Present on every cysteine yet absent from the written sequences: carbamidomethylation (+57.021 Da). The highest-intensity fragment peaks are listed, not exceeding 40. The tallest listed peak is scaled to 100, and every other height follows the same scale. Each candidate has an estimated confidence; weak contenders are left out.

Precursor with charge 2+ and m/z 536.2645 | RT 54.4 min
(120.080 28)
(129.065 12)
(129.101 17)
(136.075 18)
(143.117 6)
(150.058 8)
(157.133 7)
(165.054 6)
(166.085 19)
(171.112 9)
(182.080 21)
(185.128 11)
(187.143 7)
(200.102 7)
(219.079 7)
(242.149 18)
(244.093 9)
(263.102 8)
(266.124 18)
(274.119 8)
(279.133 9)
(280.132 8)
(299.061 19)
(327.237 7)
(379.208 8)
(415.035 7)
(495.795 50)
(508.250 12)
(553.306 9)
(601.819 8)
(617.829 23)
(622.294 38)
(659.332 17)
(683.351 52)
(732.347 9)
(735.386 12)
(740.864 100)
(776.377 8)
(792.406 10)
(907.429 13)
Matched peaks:
m/z 166.085: y1 +F
m/z 280.132: y2 +N
m/z 266.124: b2 +HQ
m/z 379.208: b3 +L
m/z 508.250: b4 +E
m/z 622.294: b5 +N
m/z 735.386: b6 +I
m/z 792.406: b7 +G
m/z 263.102: y2-NH3
m/z 120.080: imm(F)
Likeliest peptide: HQLENIGNF
Assignment confidence: 0.99
Alternative assignments: none found
Chemical formula: C47H70N14O15
Calculated mass: 1070.5145 Da
Mass error: -0.1 ppm
Explained intensity: 24%
Observed mass: 1070.514 Da
Order taken from the database: H1-Q2

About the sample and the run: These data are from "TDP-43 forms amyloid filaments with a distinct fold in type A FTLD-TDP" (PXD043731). Taxonomy: Homo sapiens. The digestion used chymotrypsin. Spectra were recorded on Orbitrap Eclipse using HCD fragmentation.